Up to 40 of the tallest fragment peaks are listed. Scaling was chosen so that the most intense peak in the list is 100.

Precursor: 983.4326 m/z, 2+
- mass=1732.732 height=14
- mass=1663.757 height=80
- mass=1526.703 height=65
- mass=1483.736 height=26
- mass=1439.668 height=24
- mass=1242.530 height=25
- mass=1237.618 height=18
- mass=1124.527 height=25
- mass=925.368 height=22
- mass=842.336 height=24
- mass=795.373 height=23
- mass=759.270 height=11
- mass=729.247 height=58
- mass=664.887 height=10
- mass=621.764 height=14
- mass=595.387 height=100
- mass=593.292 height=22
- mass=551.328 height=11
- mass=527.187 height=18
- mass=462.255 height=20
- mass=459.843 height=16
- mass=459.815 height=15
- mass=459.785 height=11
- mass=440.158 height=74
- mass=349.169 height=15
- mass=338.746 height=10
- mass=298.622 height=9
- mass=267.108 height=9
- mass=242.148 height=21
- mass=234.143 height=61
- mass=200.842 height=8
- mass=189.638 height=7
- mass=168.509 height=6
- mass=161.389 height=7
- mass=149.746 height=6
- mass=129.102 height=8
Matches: {"[Acetyl]-MEHSSDLTVEAMMLDSK": "almost certain, 99%"}
Mods: acetylation on the N-terminus
Chemical formula: C80H132N20O31S3
Theoretical neutral mass: 1964.8530 Da
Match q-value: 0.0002
Observed mass: 1964.851 Da
Order not fixed by the main ion series: M1-E2, S5-D6, T8-E10, S16-K17
Fragment ions:
234.14  y2
349.17  y3
462.26  y4
593.29  y5
795.37  y7
1124.53  y10
1237.62  y11
1439.67  y13
1526.70  y14
1663.76  y15
440.16  b3
527.19  b4
729.25  b6
842.34  b7
1242.53  b11
621.76  b11(2+)
1732.73  b15
129.10  y1-H2O
925.37  b8-H2O
267.11  int EH

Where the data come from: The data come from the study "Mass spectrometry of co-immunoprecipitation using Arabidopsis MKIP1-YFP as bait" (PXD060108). This one is from Arabidopsis thaliana. Sample conditions: strain: Col-0; extract: anti-YFP co-immunoprecipitate. The enzyme used for digestion was trypsin. Run on Q Exactive. Fragment m/z values are singly charged equivalents where a charge could be assigned, and as recorded otherwise.